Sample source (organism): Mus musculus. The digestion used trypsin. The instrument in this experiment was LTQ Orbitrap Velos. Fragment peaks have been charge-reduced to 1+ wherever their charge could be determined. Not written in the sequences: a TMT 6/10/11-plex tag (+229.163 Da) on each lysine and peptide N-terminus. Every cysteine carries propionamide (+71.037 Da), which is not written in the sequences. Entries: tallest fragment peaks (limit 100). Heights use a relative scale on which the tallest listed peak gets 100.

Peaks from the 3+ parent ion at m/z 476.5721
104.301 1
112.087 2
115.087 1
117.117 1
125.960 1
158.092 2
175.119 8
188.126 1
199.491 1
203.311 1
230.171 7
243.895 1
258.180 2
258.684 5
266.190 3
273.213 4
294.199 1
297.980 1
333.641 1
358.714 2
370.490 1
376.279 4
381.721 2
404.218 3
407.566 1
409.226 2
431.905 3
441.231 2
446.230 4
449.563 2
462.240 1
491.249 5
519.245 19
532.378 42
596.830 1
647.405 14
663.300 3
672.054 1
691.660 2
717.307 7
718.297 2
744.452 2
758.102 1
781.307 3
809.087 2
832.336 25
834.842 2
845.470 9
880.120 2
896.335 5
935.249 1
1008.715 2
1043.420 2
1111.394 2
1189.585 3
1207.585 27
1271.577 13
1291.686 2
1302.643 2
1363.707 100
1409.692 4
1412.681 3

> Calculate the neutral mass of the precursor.
That works out to 1426.694 Da: (m/z − 1.00728) × 3.

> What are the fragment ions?
175.119 y1, 532.378 y2, 647.405 y3, 381.721 y4 2+, 404.218 b1, 519.245 b2, 781.307 b4, 896.335 b5, 158.092 y1-NH3, 258.180 y2-NH3 2+, 845.470 y5-CH4SO, 446.230 y5-H2O 2+, 717.307 b4-CH4SO, 832.336 b5-CH4SO, 491.249 a2, 112.087 R-NH3 immonium, 230.171 whole tag

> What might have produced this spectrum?
CDM(+15.99)DDKR
Posterior probability: 99%
Also possible: nothing close

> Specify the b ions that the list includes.
b1, b2, b4 and b5.

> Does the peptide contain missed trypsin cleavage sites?
The number of missed sites is 1: after K6.

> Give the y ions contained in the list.
y1, y2, y3 and y4.

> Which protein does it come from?
Ras-related protein Rab-10 (Rab10, P61027), residues 124 to 130.